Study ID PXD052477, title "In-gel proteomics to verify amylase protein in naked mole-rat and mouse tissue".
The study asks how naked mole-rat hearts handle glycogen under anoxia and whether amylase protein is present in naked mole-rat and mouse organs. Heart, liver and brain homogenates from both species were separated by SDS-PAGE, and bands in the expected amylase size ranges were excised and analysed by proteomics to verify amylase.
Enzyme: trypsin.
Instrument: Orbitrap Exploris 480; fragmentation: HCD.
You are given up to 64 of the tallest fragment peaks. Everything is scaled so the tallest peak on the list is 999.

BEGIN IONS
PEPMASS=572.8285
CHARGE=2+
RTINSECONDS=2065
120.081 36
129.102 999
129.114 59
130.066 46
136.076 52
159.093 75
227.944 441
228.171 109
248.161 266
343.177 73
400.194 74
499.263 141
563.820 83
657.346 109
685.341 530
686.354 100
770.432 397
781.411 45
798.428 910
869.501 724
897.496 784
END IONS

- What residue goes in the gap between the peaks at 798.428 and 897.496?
  The interval measures 99.068 and matches valine (V), residue mass 99.068.

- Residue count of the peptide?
  Its length is 9 residues.

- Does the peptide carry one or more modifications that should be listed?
  Nope.

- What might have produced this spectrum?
  RNEVWLVKT [confident]

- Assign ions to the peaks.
  129.11 a1, 159.09 imm(W), 228.17 internal VK, 248.16 y2, 343.18 b5²⁺, 400.19 b3, 499.26 b4, 563.82 parent-H2O²⁺, 657.35 a5, 685.34 b5, 770.43 a6, 798.43 b6, 869.50 a7, 897.50 b7

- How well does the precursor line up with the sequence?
  Error in ppm: +2.1 (calculated m/z 572.8273).

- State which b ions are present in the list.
  b3, b4, b5, b6 and b7.

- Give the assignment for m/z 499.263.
  m/z 499.263, ion b4, the first 4 residues (RNEV), charge 1+.

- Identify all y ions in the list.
  y2.